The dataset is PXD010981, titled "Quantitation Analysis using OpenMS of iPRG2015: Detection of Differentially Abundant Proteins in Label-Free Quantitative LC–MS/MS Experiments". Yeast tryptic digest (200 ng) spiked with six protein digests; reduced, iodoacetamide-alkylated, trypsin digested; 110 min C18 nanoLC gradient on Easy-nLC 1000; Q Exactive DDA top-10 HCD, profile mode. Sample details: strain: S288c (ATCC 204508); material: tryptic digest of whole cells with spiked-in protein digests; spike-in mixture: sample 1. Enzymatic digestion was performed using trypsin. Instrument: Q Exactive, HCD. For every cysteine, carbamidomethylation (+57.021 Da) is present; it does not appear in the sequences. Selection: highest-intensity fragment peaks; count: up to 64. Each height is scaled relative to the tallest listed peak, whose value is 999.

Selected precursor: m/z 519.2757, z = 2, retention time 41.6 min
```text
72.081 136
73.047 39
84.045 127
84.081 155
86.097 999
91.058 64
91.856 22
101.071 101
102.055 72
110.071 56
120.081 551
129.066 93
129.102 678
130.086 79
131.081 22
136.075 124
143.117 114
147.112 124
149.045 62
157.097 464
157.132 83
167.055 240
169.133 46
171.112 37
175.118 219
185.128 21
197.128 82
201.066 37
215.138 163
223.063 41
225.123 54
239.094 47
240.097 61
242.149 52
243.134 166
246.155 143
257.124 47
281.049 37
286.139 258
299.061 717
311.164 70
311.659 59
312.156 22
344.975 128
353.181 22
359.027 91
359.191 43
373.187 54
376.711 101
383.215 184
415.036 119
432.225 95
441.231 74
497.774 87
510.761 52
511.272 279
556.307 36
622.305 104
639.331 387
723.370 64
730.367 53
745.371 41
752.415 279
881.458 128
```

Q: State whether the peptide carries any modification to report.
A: Yes. Present: carbamylation on the N-terminus.

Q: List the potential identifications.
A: (+43.01)-LEIQQHAR
P(correct): 90%

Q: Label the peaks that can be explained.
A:
ion	m/z
immonium E-H2O	84.05
immonium L/I	86.10
immonium Q	101.07
immonium E	102.06
immonium H	110.07
a_1	129.10
b_1	157.10
y_1	175.12
int EI-CO	215.14
int EI-H2O	225.12
int IQ	242.15
int EI	243.13
y_2	246.16
int QQ	257.12
b_2	286.14
y_5-NH3²⁺	311.66
y_6²⁺	376.71
y_3	383.22
b_7²⁺	432.23
y_7²⁺	441.23
prec-NH3²⁺	510.76
y_4	511.27
y_5-NH3	622.31
y_5	639.33
y_6	752.42
y_7	881.46

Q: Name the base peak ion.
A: m/z 86.097 is immonium L/I: the immonium ion of leucine or isoleucine.